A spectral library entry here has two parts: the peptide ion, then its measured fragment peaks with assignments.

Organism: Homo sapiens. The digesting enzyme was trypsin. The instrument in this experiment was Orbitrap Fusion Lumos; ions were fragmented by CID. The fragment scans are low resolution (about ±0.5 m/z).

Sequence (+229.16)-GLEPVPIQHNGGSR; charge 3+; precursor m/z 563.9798
<peaks>
183.2 = 2
313.7 = 5
339.2 = 7
349.2 = 2
359.1 = 2
369.4 = 9 [y7-H2O++]
376.3 = 11 [y4+]
390.0 = 2
394.0 = 2
400.3 = 2 [b2+]
411.9 = 3
420.1 = 3
433.3 = 2
434.8 = 3 [y8++]
447.3 = 3
460.0 = 3
473.4 = 2
474.6 = 15 [y9-H2O++]
483.3 = 100 [y9++]
487.4 = 5
489.4 = 3
490.3 = 9 [y5+]
491.5 = 2 [y5+ isotope]
495.5 = 4
499.5 = 2
501.4 = 3 [a3+]
503.2 = 2
505.2 = 2
506.2 = 2
508.1 = 3
513.7 = 3
518.2 = 5
519.4 = 2
520.8 = 4
521.4 = 2
522.3 = 3
523.1 = 6
528.1 = 7
529.4 = 32 [b3+]
530.5 = 4 [b3+ isotope]
531.6 = 7
532.7 = 2
533.9 = 6
535.1 = 2
536.6 = 2
537.4 = 6
539.4 = 2
540.0 = 7
541.4 = 6
542.6 = 8
543.4 = 2
544.0 = 10
546.1 = 30
547.1 = 10
548.1 = 7
549.1 = 5
549.8 = 2
551.3 = 3
552.4 = 10
555.1 = 18
556.8 = 2
558.2 = 12 [precursor-H2O+++]
581.1 = 4
601.0 = 4 [b9++]
608.1 = 5
609.0 = 6
610.2 = 2
619.4 = 3
620.3 = 2
622.3 = 2
626.5 = 5 [b4+]
627.4 = 20 [y6+]
629.8 = 3
638.3 = 2
658.0 = 7
664.1 = 3
673.1 = 2
697.6 = 8
707.4 = 3
709.5 = 3
724.5 = 2
725.5 = 72 [b5+]
726.3 = 5 [b5+ isotope]
730.2 = 2
731.0 = 2
738.5 = 2
750.3 = 2
751.4 = 4
755.5 = 12 [y7+]
756.4 = 3 [y7+ isotope]
758.5 = 5 [b13++]
766.6 = 12
767.5 = 7
768.5 = 5
868.4 = 5 [y8+]
935.7 = 5 [b7+]
965.6 = 23 [y9+]
966.7 = 2 [y9+ isotope]
969.6 = 3
1063.7 = 4 [b8+]
</peaks>
Match probability: 99%

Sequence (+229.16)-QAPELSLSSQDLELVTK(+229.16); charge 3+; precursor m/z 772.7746
<peaks>
313.3 = 1
358.3 = 2
375.7 = 1
376.4 = 26 [y1+]
377.4 = 5 [y1+ isotope]
429.4 = 5 [b2+]
430.3 = 1 [b2+ isotope]
441.4 = 5
442.4 = 1
476.2 = 3
477.4 = 50 [y2+]
478.4 = 12 [y2+ isotope]
528.6 = 2
558.5 = 2
563.1 = 1
573.4 = 1
576.5 = 19 [y3+]
577.5 = 6 [y3+ isotope]
655.5 = 4 [b4+]
656.5 = 1 [b4+ isotope]
660.5 = 3
671.6 = 1
689.6 = 8 [y4+]
690.6 = 4 [y4+ isotope]
693.8 = 6
740.7 = 2
741.6 = 2
750.0 = 4 [b12++]
750.6 = 6 [b5-H2O+]
755.5 = 1
761.3 = 31
800.8 = 1
806.2 = 3
814.9 = 31
818.7 = 3 [y5+]
819.7 = 2
855.6 = 2 [b6+]
856.6 = 1 [b6+ isotope]
860.6 = 1
861.6 = 1
862.6 = 3
871.5 = 58
907.1 = 1
912.2 = 2
921.0 = 100
931.7 = 1
949.7 = 3
962.5 = 7
968.7 = 7 [b7+]
969.7 = 5 [b7+ isotope]
971.1 = 9 [b16++]
971.7 = 62
973.6 = 2
974.5 = 1
1046.7 = 1
1055.7 = 3 [b8+]
1056.7 = 3
1142.7 = 1 [b9+]
1200.7 = 1
1270.7 = 2
1271.7 = 2
1386.8 = 1
1499.9 = 1
</peaks>
Match probability: 99%

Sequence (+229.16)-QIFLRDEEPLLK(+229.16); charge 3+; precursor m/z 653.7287
<peaks>
230.2 = 5
350.8 = 2
358.3 = 6
359.3 = 2
376.3 = 21 [y1+]
377.3 = 4 [y1+ isotope]
419.3 = 3
430.3 = 2
444.3 = 5
453.6 = 10
466.0 = 4
471.4 = 7
472.4 = 3
489.4 = 20 [y2+]
490.4 = 6 [y2+ isotope]
492.6 = 7
493.5 = 3
502.1 = 28 [b6++]
506.3 = 3
539.4 = 14
542.3 = 3
552.6 = 11
566.7 = 45 [b7++]
567.4 = 2
575.5 = 4
593.9 = 2
601.8 = 5
602.5 = 9 [y3+]
603.5 = 4 [y3+ isotope]
609.5 = 3
613.0 = 3
615.2 = 4
617.2 = 26
618.4 = 12
619.5 = 6
622.6 = 5
628.4 = 3
630.1 = 2
631.3 = 100 [b8++]
632.9 = 4
636.3 = 8
637.4 = 3
638.3 = 4
639.5 = 5
641.4 = 3
642.3 = 7
643.3 = 5
644.7 = 2
645.5 = 5
648.3 = 10
672.1 = 3
679.7 = 5
685.0 = 2
688.3 = 2
691.0 = 2
695.5 = 5
698.6 = 2
699.6 = 57 [y4+]
700.6 = 36
722.5 = 5
723.7 = 4
731.6 = 6 [b4+]
732.6 = 6
736.3 = 14 [b10++ or y10-H2O++]
745.3 = 12 [y10++]
759.7 = 3
778.9 = 3
793.0 = 16
801.9 = 26 [y11++]
802.6 = 8
808.8 = 2
809.4 = 5
810.6 = 3
811.5 = 2
817.3 = 3
828.7 = 9 [y5+]
829.6 = 10
857.5 = 5
866.1 = 18
870.6 = 3 [b5-NH3+]
871.6 = 4
889.6 = 3
893.1 = 6
893.7 = 5
894.6 = 3
901.8 = 82
902.8 = 35
903.6 = 43
904.3 = 2
957.6 = 4 [y6+]
958.6 = 5
985.7 = 3
986.6 = 3
1031.7 = 2
1072.7 = 3 [y7+]
1073.7 = 4
1243.7 = 2
1244.7 = 4
1260.7 = 3 [b8+]
1261.8 = 4
</peaks>
Match probability: 99%

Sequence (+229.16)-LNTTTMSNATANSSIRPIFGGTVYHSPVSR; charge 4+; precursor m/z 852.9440
<peaks>
362.8 = 10
376.2 = 12
423.4 = 16
437.8 = 11
458.3 = 12 [y4+]
459.3 = 9
473.2 = 9
489.6 = 7
545.5 = 25 [y5+]
546.5 = 19
558.5 = 11 [b3+ or y15+++]
574.4 = 13
582.7 = 59
583.6 = 15
615.1 = 8
624.2 = 11
626.2 = 7
654.1 = 8
659.4 = 27 [b4+]
660.5 = 11 [b4+ isotope]
682.4 = 46 [y6+]
683.5 = 22 [y6+ isotope]
684.4 = 9
703.8 = 10
707.4 = 9
725.6 = 8 [b12++]
742.5 = 13 [b5-H2O+]
743.5 = 10
748.5 = 8
749.9 = 13
760.6 = 20 [b5+]
761.6 = 14
762.3 = 13
763.0 = 8
769.5 = 20
803.3 = 12
806.0 = 8
812.3 = 10
818.3 = 34
822.1 = 23
823.4 = 14
824.6 = 16
831.9 = 31
833.6 = 15
837.0 = 12 [y15++]
838.7 = 12
840.6 = 16
842.5 = 12
845.0 = 96
846.5 = 18
891.9 = 20
892.7 = 14
895.8 = 9
934.8 = 8
937.6 = 9
941.2 = 8
944.7 = 13 [y8+]
947.5 = 10
948.4 = 9
950.8 = 11
956.6 = 44
978.6 = 11 [b7+]
979.6 = 15
980.8 = 9
981.6 = 36
985.5 = 32
1028.9 = 9
1029.7 = 17
1038.3 = 62
1039.2 = 20
1053.1 = 29
1061.7 = 11
1065.0 = 11
1073.4 = 46 [y20++]
1074.3 = 79
1092.8 = 16
1115.8 = 28
1124.5 = 100
1125.3 = 26
1150.6 = 8
1159.4 = 16 [y22++ or y11+]
1160.7 = 27
1163.6 = 12 [b9+]
1165.7 = 8
1202.4 = 18
1208.4 = 8
1212.0 = 8
1216.4 = 16 [y23++]
1217.3 = 17
1224.4 = 12
1225.4 = 31
1233.0 = 8 [b22++]
1234.2 = 33
1260.9 = 27
1283.4 = 29
1284.2 = 14
1317.6 = 9
1357.2 = 24
1365.0 = 19
1366.0 = 38
</peaks>
Match probability: 99%

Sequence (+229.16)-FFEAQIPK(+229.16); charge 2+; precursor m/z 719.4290
<peaks>
230.2 = 7
349.3 = 3 [a1+]
376.3 = 11 [y1+]
377.3 = 10 [b1+]
455.3 = 1
472.4 = 2
473.4 = 100 [y2+]
474.4 = 2 [y2+ isotope]
489.4 = 5
490.4 = 2
496.4 = 3 [a2+]
519.1 = 2
524.4 = 8 [b2+]
562.2 = 2
568.6 = 2
575.8 = 3
586.5 = 13 [y3+]
624.5 = 1
625.5 = 3 [a3+]
631.8 = 1
632.5 = 5
635.4 = 5 [b3-H2O+]
640.6 = 3
641.9 = 1
645.5 = 2
646.6 = 1
653.4 = 33 [b3+]
654.3 = 1 [b3+ isotope]
681.9 = 4
686.7 = 2
687.5 = 3
688.6 = 2
693.0 = 2
696.5 = 8
697.5 = 7
698.2 = 3
699.1 = 2
701.5 = 1
702.7 = 1
703.8 = 2
707.4 = 2
710.7 = 15 [precursor-H2O++]
724.5 = 5 [b4+]
740.5 = 1
741.6 = 3
754.4 = 2
785.6 = 21 [y5+]
800.3 = 1
808.6 = 2
823.7 = 1
824.5 = 4 [a5+]
845.6 = 3
851.4 = 1
852.5 = 46 [b5+]
853.6 = 2 [b5+ isotope]
855.7 = 2
862.6 = 1
882.2 = 1
896.6 = 1
914.7 = 9 [y6+]
921.7 = 2
924.5 = 2
937.6 = 6 [a6+]
948.5 = 3
949.5 = 2
964.6 = 2
965.6 = 66 [b6+]
966.7 = 4 [b6+ isotope]
1061.8 = 17 [y7+]
1062.7 = 4 [b7+]
1080.8 = 1
1208.8 = 5
1279.8 = 9
1280.8 = 9
1281.8 = 4
1282.9 = 7
1283.9 = 5
</peaks>
Match probability: 99%

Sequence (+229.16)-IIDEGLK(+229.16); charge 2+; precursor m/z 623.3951
<peaks>
230.2 = 18
315.3 = 8 [a1+]
343.2 = 24 [b1+]
376.3 = 33 [y1+]
377.3 = 5 [y1+ isotope]
428.4 = 2 [a2+]
446.3 = 2
447.3 = 2
452.3 = 4
454.8 = 7
456.3 = 11 [b2+]
458.4 = 3
463.7 = 3
473.5 = 2
489.4 = 10 [y2+]
490.4 = 7
491.5 = 5
495.4 = 3
504.3 = 53
507.2 = 8
509.2 = 3
513.4 = 19
524.4 = 2
525.4 = 2
530.4 = 3
539.4 = 4
545.3 = 2
546.4 = 24 [y3+]
555.6 = 4
556.4 = 100
557.4 = 4
566.0 = 3
571.5 = 68 [b3+]
573.4 = 3
585.9 = 8
587.2 = 4
588.0 = 3
590.1 = 3
591.4 = 10
592.3 = 3
593.4 = 3
594.9 = 41
595.6 = 4
597.3 = 2
599.4 = 2
600.4 = 2
602.2 = 9
603.2 = 4
605.5 = 18
606.9 = 6
608.3 = 5
611.5 = 3
612.5 = 3
614.4 = 16 [precursor-H2O++]
616.8 = 3
633.4 = 3
657.5 = 8 [y4-H2O+]
672.5 = 8 [a4+]
675.5 = 60 [y4+]
687.4 = 2
690.4 = 80
691.2 = 6
693.4 = 3
694.4 = 2
700.5 = 14 [b4+]
707.4 = 3
716.4 = 3
733.1 = 2
739.5 = 5 [b5-H2O+]
746.6 = 4
747.3 = 3
757.5 = 9 [b5+]
758.6 = 2 [b5+ isotope]
788.6 = 2
790.5 = 22 [y5+]
799.6 = 2
800.5 = 3
839.6 = 6
842.6 = 3 [a6+]
852.4 = 4
856.1 = 3
857.2 = 3
870.6 = 12 [b6+]
886.5 = 3
887.6 = 4
888.7 = 4
903.6 = 39 [y6+]
908.6 = 7
926.6 = 6
1007.6 = 6
1016.8 = 9
1025.7 = 6
1070.7 = 3
1071.8 = 2
1073.7 = 2
1087.7 = 16
1088.7 = 15
1089.7 = 9
1090.8 = 11
1091.7 = 14
</peaks>
Match probability: 98%